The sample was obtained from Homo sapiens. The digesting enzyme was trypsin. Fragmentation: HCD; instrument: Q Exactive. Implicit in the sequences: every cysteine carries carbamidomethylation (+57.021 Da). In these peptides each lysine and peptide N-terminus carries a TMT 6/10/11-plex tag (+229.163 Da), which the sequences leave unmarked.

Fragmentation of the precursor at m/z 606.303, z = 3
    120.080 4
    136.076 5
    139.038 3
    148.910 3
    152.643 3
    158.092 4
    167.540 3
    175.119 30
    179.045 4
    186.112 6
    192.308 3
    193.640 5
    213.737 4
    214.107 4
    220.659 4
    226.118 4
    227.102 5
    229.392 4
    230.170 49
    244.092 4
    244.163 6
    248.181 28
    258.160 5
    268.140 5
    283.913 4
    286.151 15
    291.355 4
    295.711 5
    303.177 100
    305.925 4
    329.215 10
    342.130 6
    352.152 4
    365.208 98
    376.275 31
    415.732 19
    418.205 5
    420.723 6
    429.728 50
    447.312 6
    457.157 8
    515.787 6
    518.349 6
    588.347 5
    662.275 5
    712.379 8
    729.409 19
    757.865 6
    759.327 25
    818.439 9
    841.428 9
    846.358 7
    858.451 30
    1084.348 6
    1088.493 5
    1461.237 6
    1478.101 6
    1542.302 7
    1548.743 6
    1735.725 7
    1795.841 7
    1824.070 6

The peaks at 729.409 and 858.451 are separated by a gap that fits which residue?
It works out to 129.042, which fits glutamate (E) (residue mass 129.043).

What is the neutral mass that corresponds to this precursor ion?
Neutral mass: 1815.887 Da; formula: (m/z − 1.00728) × 3.

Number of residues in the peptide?
13 amino acid residues.

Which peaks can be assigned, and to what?
mz,ion
175.119,y1
303.177,y2
418.205,y3
662.275,y5
759.327,y6
846.358,y7
1088.493,y9
193.640,b1(2+)
258.160,b2(2+)
729.409,b4
365.208,b4(2+)
858.451,b5
429.728,b5(2+)
757.865,b11(2+)
158.092,y1-17
286.151,y2-17
712.379,b4-17
841.428,b5-17
420.723,b5-18(2+)
227.102,internal PE
244.092,internal DQ
342.130,internal PED
457.157,internal PEDD
230.170,tag ion

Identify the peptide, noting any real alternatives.
REVDEISPEDDQR
Conf.: almost certain

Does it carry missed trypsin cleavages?
It contains 1, located after R1.